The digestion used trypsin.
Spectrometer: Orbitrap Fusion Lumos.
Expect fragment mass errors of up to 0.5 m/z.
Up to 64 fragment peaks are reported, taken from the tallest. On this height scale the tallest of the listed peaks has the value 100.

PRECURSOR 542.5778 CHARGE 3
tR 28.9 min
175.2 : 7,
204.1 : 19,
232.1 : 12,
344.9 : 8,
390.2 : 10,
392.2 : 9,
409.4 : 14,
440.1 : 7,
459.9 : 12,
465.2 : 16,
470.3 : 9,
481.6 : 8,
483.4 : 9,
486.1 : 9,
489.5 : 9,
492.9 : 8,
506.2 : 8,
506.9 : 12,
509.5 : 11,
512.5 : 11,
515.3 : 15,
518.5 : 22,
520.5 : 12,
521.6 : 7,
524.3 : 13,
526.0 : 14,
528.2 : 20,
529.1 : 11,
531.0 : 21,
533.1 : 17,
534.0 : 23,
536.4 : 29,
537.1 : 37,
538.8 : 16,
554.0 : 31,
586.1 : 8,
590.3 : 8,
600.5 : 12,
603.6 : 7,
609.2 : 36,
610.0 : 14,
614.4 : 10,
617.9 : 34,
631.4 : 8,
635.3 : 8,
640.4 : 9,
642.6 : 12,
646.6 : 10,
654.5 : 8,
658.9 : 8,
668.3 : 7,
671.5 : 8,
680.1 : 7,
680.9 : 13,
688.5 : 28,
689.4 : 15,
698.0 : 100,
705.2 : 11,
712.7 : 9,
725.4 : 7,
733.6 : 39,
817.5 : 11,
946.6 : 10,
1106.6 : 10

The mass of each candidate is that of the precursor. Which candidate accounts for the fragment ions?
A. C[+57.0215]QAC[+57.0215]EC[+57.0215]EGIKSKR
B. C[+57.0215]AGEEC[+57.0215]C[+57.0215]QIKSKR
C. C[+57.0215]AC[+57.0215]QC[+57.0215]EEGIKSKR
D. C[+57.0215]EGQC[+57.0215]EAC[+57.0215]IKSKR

Pick C, C[+57.0215]AC[+57.0215]QC[+57.0215]EEGIKSKR.

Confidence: 0.99
Annotated peaks: y1 (175.2), y4 (518.5), y5 (631.4), y6 (688.5), y6^2 (344.9), y7 (817.5), y7^2 (409.4), y8 (946.6), y9 (1106.6), y9^2 (554.0), y10^2 (617.9), y11^2 (698.0), y12^2 (733.6), b2 (232.1), b3 (392.2), b5 (680.1), y6-NH3 (671.5), y10-H2O^2 (609.2), a2 (204.1), b8-H2O^2 or y12^3 (489.5), parent-H2O^3 (537.1), y6 M+1 (689.4)